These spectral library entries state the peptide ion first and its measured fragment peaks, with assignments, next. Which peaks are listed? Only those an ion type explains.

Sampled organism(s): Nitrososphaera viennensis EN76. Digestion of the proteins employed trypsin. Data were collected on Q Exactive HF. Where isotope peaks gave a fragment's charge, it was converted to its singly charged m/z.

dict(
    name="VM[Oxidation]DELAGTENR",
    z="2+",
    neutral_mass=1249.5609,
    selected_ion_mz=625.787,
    ions={
    175.119: (8, "y1"),
    183.113: (9, "b2-CH4SO"),
    247.111: (24, "b2"),
    289.162: (14, "y2"),
    362.138: (17, "b3"),
    392.112: (14, "internal M[Oxidation]DE"),
    491.180: (11, "b4"),
    505.195: (8, "internal M[Oxidation]DEL"),
    576.274: (59, "y5"),
    647.310: (80, "y6"),
    760.395: (47, "y7"),
    871.426: (6, "y8-H2O"),
    889.437: (25, "y8"),
    1004.464: (100, "y9"),
    1087.500: (10, "y10-CH4SO")
}
)
Match confidence: 99%

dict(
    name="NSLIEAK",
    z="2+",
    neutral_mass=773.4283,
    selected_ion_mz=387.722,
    ions={
    60.045: (36, "immonium S"),
    84.081: (27, "immonium K-NH3"),
    86.097: (100, "immonium L/I"),
    87.056: (61, "a1"),
    102.055: (45, "immonium E"),
    129.102: (36, "y1-H2O"),
    130.086: (16, "y1-NH3"),
    147.113: (39, "y1"),
    174.087: (39, "a2"),
    202.082: (15, "b2"),
    218.150: (63, "y2"),
    329.182: (36, "y3-H2O"),
    460.276: (89, "y4"),
    660.393: (18, "y6")
}
)
Match confidence: 99%

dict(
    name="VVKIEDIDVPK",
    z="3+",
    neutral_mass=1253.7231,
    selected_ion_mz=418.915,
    ions={
    129.102: (97, "y1-H2O"),
    130.086: (6, "y1-NH3"),
    147.113: (17, "y1"),
    171.149: (28, "a2"),
    199.144: (9, "b2"),
    226.154: (16, "y2-H2O"),
    244.165: (100, "y2"),
    343.233: (24, "y3"),
    458.261: (22, "y4"),
    486.255: (12, "internal KIED"),
    571.343: (10, "y5"),
    684.393: (17, "b6"),
    686.371: (9, "y6"),
    815.412: (19, "y7"),
    912.502: (8, "b8"),
    928.498: (30, "y8"),
    1056.593: (36, "y9"),
    1155.660: (14, "y10")
}
)
Match confidence: 99%